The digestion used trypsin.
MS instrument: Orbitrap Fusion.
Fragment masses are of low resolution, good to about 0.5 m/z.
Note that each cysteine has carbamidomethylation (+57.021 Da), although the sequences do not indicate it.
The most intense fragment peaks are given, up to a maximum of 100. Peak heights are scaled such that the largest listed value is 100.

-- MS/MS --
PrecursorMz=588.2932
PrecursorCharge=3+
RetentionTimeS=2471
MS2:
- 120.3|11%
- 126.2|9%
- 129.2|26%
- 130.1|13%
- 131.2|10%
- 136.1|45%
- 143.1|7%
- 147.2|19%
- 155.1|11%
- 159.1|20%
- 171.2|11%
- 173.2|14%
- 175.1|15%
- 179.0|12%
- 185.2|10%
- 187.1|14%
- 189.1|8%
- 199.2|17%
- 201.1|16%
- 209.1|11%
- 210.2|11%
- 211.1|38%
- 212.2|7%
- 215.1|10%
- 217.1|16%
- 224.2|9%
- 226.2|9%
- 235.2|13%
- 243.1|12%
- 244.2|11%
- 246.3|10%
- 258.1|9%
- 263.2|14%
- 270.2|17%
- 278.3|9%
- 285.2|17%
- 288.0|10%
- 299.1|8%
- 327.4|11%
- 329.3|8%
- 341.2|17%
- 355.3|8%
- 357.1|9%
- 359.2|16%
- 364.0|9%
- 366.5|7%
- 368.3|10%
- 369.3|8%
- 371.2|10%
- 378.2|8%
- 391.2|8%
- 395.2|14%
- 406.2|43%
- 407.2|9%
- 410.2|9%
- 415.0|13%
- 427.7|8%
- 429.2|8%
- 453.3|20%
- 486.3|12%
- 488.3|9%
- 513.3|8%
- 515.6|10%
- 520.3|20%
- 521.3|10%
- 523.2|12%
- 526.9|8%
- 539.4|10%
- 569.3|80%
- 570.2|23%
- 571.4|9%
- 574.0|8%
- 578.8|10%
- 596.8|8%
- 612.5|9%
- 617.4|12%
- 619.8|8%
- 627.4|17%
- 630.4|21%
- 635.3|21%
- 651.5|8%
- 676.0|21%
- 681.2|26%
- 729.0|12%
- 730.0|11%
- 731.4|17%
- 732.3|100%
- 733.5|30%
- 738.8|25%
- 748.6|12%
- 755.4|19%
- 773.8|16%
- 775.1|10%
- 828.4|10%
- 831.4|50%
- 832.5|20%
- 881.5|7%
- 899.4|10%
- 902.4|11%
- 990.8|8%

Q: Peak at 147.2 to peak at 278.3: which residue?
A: They sit 131.1 apart, and that matches methionine (M) (residue mass 131.0).

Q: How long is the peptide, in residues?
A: 16 residues in total.

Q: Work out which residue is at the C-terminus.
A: K, lysine.

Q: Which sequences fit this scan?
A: ESADTLRLELDGGQMK - secure

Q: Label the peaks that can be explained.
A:
m/z 147.2: y1
m/z 189.1: a2
m/z 217.1: b2
m/z 278.3: y2
m/z 406.2: y3
m/z 407.2: y3 13C
m/z 520.3: y5
m/z 574.0: y10(2+)
m/z 630.4: y11(2+)
m/z 635.3: y6
m/z 681.2: y12(2+)
m/z 755.4: b7-H2O
m/z 773.8: y14(2+)

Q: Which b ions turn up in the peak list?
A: b2.

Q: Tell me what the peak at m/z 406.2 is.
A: It is y3 at m/z 406.2: the last 3 residues (QMK), charge 1+.